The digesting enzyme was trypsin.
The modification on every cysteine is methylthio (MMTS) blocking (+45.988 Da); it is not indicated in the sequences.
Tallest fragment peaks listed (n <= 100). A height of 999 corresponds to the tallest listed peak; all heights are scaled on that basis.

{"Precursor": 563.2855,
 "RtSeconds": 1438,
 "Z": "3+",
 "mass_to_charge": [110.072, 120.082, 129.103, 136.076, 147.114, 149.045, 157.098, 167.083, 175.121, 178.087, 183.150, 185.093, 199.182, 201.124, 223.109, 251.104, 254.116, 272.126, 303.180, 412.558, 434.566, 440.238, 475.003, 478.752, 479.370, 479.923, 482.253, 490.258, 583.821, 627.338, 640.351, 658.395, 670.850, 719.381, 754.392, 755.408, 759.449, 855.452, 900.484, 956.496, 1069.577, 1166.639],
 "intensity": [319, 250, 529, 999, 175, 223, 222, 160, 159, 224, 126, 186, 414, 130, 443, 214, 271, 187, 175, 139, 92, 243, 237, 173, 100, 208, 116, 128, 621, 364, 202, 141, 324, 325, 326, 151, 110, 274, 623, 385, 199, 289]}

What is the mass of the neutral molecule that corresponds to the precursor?
Take the m/z, subtract 1.00728, multiply what remains by 3, and you get 1686.835 Da.

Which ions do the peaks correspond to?
175.121 = y1, 303.180 = y2, 440.238 = y3, 640.351 = y5, 754.392 = y6, 855.452 = y7, 956.496 = y8, 478.752 = y8²⁺, 1069.577 = y9, 1166.639 = y10, 583.821 = y10²⁺, 627.338 = y11²⁺, 670.850 = y12²⁺, 719.381 = y13²⁺, 479.923 = y13³⁺, 251.104 = b2, 223.109 = a2, 157.098 = internal SP-CO, 167.083 = internal SP-H2O, 185.093 = internal SP, 201.124 = internal SI, 254.116 = internal SPS-H2O, 272.126 = internal SPS, 110.072 = imm. H, 136.076 = imm. Y

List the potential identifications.
YSPSSPLTTNSIHQR (secure)